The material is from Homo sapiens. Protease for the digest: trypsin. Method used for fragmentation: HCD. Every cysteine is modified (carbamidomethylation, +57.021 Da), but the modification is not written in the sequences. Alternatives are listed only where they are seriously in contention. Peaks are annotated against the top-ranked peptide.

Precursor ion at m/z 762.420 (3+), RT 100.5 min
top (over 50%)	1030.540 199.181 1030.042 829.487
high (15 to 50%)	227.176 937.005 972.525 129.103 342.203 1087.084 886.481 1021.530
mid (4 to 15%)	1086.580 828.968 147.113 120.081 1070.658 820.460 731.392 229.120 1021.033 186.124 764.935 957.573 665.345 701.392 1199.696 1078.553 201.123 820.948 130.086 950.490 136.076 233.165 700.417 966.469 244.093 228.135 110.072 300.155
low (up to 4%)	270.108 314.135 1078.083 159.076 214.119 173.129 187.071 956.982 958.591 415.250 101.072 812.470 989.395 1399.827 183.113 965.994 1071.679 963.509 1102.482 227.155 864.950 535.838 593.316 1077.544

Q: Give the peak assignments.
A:
m/z 101.072: imm Q
m/z 129.103: y1-H2O
m/z 130.086: y1-NH3
m/z 147.113: y1
m/z 159.076: int(DA-CO)
m/z 173.129: int(SL-CO)
m/z 183.113: int(SL-H2O)
m/z 187.071: int(DA)
m/z 199.181: a2
m/z 201.123: int(SL)
m/z 227.176: b2
m/z 229.120: int(LD)
m/z 244.093: int(DQ)
m/z 300.155: int(LDA)
m/z 342.203: b3
m/z 415.250: y8^2
m/z 535.838: y10^2
m/z 700.417: y13^2
m/z 764.935: y14^2
m/z 812.470: y8-NH3
m/z 820.460: y15-NH3^2
m/z 828.968: y15^2
m/z 829.487: y8
m/z 886.481: y16^2
m/z 937.005: y17^2
m/z 963.509: y18-H2O^2
m/z 972.525: y18^2
m/z 1021.033: y19-H2O^2
m/z 1021.530: y19-NH3^2
m/z 1030.042: y19^2
m/z 1030.540: y19^2 M+1
m/z 1070.658: y10
m/z 1086.580: y20^2
m/z 1087.084: y20^2 M+1
m/z 1399.827: y13

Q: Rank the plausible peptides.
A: ILDATDQESLELKPTSRAGIK (high)

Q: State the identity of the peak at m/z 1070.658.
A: m/z 1070.658 represents y10, namely the last 10 residues (LKPTSRAGIK), charge 1+.

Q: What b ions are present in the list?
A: b2 and b3.

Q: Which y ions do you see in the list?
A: y1, y8, y10, y13, y14, y15, y16, y17, y18, y19 and y20.

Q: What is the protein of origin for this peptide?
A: Dyslexia-associated protein KIAA0319-like protein (KIAA0319L, Q8IZA0), residues 970 to 990.